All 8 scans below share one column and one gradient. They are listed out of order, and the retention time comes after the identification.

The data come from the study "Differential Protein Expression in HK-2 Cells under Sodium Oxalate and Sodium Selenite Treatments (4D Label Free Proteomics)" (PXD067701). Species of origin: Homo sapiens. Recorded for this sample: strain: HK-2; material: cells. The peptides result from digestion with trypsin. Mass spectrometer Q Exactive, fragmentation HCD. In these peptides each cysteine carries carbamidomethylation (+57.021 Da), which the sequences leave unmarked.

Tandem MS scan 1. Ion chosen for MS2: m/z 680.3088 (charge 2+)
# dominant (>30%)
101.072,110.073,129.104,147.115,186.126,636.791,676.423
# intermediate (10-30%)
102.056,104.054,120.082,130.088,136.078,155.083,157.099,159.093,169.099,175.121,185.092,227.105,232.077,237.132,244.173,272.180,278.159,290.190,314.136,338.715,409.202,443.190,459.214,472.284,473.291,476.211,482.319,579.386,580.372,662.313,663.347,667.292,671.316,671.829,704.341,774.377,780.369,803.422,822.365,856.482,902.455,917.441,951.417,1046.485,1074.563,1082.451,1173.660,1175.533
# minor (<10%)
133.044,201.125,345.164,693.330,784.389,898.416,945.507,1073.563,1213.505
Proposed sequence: SPEEHLEEMMK [99%]
Ion assignments: 102.06 [immonium E], 104.05 [immonium M], 110.07 [immonium H], 129.10 [y1-H2O], 130.09 [y1-NH3], 147.12 [y1], 157.10 [a2], 185.09 [b2], 278.16 [y2], 314.14 [b3], 409.20 [y3], 443.19 [b4], 459.21 [y7²⁺], 476.21 [b8²⁺], 636.79 [y10²⁺], 667.29 [y5], 693.33 [b6], 780.37 [y6], 822.37 [b7], 917.44 [y7], 951.42 [b8], 1046.49 [y8], 1082.45 [b9], 1175.53 [y9], 1213.51 [b10]
tR = 24.2 min

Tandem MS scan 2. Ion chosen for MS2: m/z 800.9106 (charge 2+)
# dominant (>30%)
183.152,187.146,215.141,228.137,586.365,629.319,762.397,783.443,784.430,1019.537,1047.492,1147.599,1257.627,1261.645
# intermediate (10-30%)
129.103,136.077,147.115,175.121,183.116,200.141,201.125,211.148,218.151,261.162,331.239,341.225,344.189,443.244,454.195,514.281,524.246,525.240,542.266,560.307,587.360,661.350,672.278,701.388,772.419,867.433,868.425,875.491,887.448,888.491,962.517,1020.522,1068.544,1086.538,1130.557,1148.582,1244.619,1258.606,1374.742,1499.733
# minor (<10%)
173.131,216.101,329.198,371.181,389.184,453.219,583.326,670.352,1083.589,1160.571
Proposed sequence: TLEPICDADPSALAK [99%]
Ion assignments: 129.10 [y1-H2O], 147.12 [y1], 187.15 [a2], 200.14 [y2-H2O], 201.13 [y2-NH3], 215.14 [b2], 218.15 [y2], 331.24 [y3], 344.19 [b3], 524.25 [y10²⁺], 586.37 [y6], 629.32 [y12²⁺], 701.39 [y7], 772.42 [y8], 887.45 [y9], 1047.49 [y10], 1160.57 [y11], 1257.63 [y12], 1499.73 [y14]
tR = 48.7 min

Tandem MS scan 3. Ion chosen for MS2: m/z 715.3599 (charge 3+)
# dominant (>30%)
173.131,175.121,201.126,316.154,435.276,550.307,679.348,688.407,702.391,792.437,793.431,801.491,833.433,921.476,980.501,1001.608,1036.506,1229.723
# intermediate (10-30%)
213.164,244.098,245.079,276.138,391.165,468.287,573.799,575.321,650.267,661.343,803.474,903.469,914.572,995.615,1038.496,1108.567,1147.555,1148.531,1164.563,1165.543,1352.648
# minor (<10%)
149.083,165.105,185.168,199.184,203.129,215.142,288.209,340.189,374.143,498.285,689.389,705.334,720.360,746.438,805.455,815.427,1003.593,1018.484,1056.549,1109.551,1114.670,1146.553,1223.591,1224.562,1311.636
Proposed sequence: KPEISFMFQDEIEDFLR [99%]
Ion assignments: 173.13 [IS-CO internal], 175.12 [y1], 201.13 [IS internal], 245.08 [DE internal], 276.14 [FQ internal], 288.21 [y2], 340.19 [PEI internal], 391.17 [FQD internal], 435.28 [y3], 468.29 [b4], 550.31 [y4], 661.34 [y5-H2O], 679.35 [y5], 702.39 [b6], 705.33 [PEISFM internal], 792.44 [y6], 815.43 [b7-H2O], 833.43 [b7], 903.47 [y7-H2O], 921.48 [y7], 980.50 [b8], 1036.51 [y8], 1108.57 [b9], 1146.55 [y9-H2O], 1164.56 [y9], 1223.59 [b10], 1311.64 [y10]
tR = 139.1 min

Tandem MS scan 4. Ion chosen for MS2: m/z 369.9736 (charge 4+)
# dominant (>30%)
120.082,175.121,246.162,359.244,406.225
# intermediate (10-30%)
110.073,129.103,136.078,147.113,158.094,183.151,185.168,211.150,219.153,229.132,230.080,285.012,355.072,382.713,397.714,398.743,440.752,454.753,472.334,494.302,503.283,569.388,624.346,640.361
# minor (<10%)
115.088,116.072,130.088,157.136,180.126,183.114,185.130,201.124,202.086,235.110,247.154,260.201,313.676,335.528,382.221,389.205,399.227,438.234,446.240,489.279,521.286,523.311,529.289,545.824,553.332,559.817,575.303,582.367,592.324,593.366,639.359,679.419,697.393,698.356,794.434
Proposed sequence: NDKDKPLPPLLAR [99%]
Ion assignments: 158.09 [y1-NH3], 175.12 [y1], 180.13 [y3²⁺], 202.09 [a2], 229.13 [y2-NH3], 230.08 [b2], 246.16 [y2], 359.24 [y3], 397.71 [b7-NH3²⁺], 406.23 [b7²⁺], 446.24 [b8-NH3²⁺], 454.75 [b8²⁺], 472.33 [y4], 503.28 [b9²⁺], 559.82 [b10²⁺], 569.39 [y5], 698.36 [b6]
tR = 26.8 min

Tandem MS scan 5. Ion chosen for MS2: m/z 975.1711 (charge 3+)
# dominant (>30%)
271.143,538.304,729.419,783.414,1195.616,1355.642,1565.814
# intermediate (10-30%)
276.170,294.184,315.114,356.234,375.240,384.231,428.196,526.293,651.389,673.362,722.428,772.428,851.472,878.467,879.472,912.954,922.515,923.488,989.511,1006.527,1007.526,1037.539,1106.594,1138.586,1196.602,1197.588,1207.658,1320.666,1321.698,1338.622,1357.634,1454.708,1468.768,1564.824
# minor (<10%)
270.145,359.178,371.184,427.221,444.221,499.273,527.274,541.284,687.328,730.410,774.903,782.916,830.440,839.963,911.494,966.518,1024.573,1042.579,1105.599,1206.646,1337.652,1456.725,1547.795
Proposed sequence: SLSVNTLDVLGPCLVCGTDAEAIYVTR [99%]
Ion assignments: 270.15 [b3-H2O], 276.17 [y2], 315.11 [GPC internal], 375.24 [y3], 538.30 [y4], 651.39 [y5], 722.43 [y6], 830.44 [b8], 851.47 [y7], 911.49 [b9-H2O], 912.95 [y16²⁺], 922.52 [y8], 1024.57 [b10-H2O], 1037.54 [y9], 1138.59 [y10], 1195.62 [y11], 1338.62 [y12-NH3], 1355.64 [y12], 1454.71 [y13]
tR = 138.2 min

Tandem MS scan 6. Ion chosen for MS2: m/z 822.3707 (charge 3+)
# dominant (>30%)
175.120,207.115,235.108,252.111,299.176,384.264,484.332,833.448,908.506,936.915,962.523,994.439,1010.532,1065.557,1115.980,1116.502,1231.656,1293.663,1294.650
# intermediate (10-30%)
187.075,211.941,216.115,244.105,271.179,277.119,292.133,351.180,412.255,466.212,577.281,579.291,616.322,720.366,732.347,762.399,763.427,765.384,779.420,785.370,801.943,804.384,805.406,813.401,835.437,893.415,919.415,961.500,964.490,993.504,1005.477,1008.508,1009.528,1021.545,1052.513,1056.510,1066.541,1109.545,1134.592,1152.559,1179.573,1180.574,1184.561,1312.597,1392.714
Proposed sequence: SFGWDSSEAWQQHDVQELCR [99%]
Ion assignments: 175.12 [y1], 207.12 [a2], 235.11 [b2], 292.13 [b3], 577.28 [y4], 785.37 [y12²⁺], 893.42 [y14²⁺], 919.42 [y7], 936.92 [y15²⁺], 994.44 [y16²⁺], 1056.51 [y8], 1115.98 [y18²⁺], 1184.56 [y9], 1312.60 [y10]
Further peaks fit a co-eluting peptide: GGHVDLTMLGAMQVSK (2+), giving 252.11 [b3], 351.18 [b4], 579.29 [b6], 1065.56 [y10], 1293.66 [y12]
tR = 61.2 min

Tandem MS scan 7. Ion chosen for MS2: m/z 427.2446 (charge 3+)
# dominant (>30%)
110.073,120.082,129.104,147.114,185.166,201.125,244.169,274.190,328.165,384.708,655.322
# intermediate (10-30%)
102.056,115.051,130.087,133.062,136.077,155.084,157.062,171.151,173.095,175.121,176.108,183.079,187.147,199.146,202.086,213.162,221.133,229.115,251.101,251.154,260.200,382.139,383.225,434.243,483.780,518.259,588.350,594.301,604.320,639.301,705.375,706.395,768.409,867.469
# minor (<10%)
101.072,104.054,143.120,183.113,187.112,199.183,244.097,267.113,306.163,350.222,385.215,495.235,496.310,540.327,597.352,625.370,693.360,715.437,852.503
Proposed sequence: EALVVLHEDVR [99%]
Ion assignments: 102.06 [a1], 110.07 [immonium H], 173.10 [a2], 175.12 [y1], 183.08 [b2-H2O], 274.19 [y2], 328.17 [y5²⁺], 350.22 [VLH internal], 382.14 [HED internal], 384.71 [y6²⁺], 434.24 [y7²⁺], 483.78 [y8²⁺], 518.26 [y4], 655.32 [y5], 768.41 [y6], 867.47 [y7]
tR = 29.4 min

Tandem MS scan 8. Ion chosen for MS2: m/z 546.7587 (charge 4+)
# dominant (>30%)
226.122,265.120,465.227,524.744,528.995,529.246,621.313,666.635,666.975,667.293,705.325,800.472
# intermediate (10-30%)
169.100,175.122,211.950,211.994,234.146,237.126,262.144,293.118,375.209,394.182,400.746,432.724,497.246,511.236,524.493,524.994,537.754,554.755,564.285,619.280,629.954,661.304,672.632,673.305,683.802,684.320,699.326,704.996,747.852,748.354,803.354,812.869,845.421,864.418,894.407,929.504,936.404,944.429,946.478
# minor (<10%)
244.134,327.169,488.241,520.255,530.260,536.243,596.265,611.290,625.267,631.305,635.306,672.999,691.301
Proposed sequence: APQTYEKEEDEDKGVACSK [99%]
Ion assignments: 169.10 [b2], 234.15 [y2], 327.17 [PQT internal], 375.21 [y7²⁺], 394.18 [y3], 432.72 [y8²⁺], 465.23 [b8-H2O²⁺], 488.24 [y9-H2O²⁺], 497.25 [y9²⁺], 529.00 [y18⁴⁺], 529.25 [y18⁴⁺ isotope], 554.76 [y10²⁺], 564.29 [y5], 596.27 [b10²⁺], 619.28 [y11²⁺], 621.31 [y6], 629.95 [y16³⁺], 672.63 [y17³⁺], 683.80 [y12²⁺], 705.00 [y18³⁺], 705.33 [y18³⁺ isotope], 747.85 [y13²⁺], 748.35 [y13²⁺ isotope], 803.35 [y14-H2O²⁺], 864.42 [y8], 944.43 [y16²⁺]
tR = 14.4 min